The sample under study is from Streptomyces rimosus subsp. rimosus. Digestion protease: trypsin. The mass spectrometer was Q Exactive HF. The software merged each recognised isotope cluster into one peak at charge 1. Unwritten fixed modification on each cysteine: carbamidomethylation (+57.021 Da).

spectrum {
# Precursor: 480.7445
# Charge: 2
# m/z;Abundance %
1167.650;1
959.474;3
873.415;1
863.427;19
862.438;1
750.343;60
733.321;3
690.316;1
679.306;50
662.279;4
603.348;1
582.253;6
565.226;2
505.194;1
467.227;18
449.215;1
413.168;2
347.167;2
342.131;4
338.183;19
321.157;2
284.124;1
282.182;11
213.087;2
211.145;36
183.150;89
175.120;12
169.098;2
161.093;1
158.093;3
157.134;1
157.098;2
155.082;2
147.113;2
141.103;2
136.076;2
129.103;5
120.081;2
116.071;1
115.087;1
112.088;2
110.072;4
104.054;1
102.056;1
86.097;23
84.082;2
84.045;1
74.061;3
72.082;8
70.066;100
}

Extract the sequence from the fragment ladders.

With m/z 480.7445 and charge 2+, the precursor has a neutral mass of 959.474 Da.

y series (read from the C-terminus; start 19.018, water plus a proton):
y1 175.120: +156.102 = R
y2 338.183: +163.063 = Y
y3 467.227: +129.044 = E
y4 582.253: +115.026 = D
y5 679.306: +97.053 = P
y6 750.343: +71.037 = A
y7 863.427: +113.084 = L/I
From the last y ion to the intact peptide (MH+): 97.05 = P

The b series is read from the N-terminus and starts from a proton (1.007):
b2 211.145: +210.138 = a gap that could be L/I + P
b3 282.182: +71.037 = A

The sequence assigned to this spectrum is PIAPDEYR, and its computed mass is 959.471 Da. Telling L from I takes more than these masses.

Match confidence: 0.99
What each peak is: Imm-P at 70.066, Imm-E-H2O at 84.045, Imm-L/I at 86.097, Imm-E at 102.056, Imm-R-NH3 at 112.088, Imm-Y at 136.076, int(AP-CO) at 141.103, y1-NH3 at 158.093, int(AP) at 169.098, y1 at 175.120, a2 at 183.150, b2 at 211.145, int(PD) at 213.087, b3 at 282.182, int(APD) at 284.124, y2-NH3 at 321.157, y2 at 338.183, int(PDE) at 342.131, int(APDE) at 413.168, y3-H2O at 449.215, y3 at 467.227, int(PDEY) at 505.194, y4-NH3 at 565.226, y4 at 582.253, y5-NH3 at 662.279, y5 at 679.306, y6-NH3 at 733.321, y6 at 750.343, y7 at 863.427